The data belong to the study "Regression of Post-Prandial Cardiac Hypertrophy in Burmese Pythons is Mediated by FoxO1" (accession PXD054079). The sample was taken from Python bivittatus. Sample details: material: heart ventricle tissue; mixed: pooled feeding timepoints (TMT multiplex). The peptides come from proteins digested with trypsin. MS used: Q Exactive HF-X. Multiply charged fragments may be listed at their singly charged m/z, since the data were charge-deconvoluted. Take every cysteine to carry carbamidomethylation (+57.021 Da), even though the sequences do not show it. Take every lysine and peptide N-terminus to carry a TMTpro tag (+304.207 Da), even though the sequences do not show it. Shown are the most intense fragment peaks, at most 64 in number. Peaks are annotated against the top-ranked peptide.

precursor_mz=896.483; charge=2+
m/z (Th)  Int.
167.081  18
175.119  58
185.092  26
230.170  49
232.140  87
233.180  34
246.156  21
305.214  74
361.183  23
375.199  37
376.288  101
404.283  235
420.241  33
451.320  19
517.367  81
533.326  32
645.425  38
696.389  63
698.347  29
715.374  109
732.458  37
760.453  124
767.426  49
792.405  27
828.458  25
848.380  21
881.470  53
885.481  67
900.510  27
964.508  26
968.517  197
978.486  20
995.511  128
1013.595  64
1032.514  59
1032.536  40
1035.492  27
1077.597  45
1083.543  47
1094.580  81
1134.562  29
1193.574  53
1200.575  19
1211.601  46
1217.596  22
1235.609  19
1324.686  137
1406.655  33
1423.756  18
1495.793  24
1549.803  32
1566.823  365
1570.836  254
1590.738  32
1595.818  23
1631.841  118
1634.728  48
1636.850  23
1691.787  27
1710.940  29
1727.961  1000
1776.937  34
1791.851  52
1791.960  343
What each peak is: 175.119: y1; 232.140: y2; 361.183: y3; 715.374: y7; 828.458: y8; 885.481: y9; 1032.514: y10; 404.283: b1; 517.367: b2; 645.425: b3; 760.453: b4; 964.508: b6; 1077.597: b7; 698.347: y7-NH3; 968.517: y10-CH4SO; 1083.543: y11-CH4SO; 1211.601: y12-CH4SO; 1324.686: y13-CH4SO; 900.510: b6-CH4SO; 1013.595: b7-CH4SO; 376.288: a1; 732.458: a4; 1791.960: prec; 305.214: whole tag
Match: VLQDM[Oxidation]GLPTGVEGR [high, 99%]
Modified residues: oxidation on M5; Elemental formula: C70[13C]7H131N19[15N]2O25S; Theoretical neutral mass: 1790.9521 Da; Bond coverage: 10 of 13; Precursor neutral mass: 1790.951 Da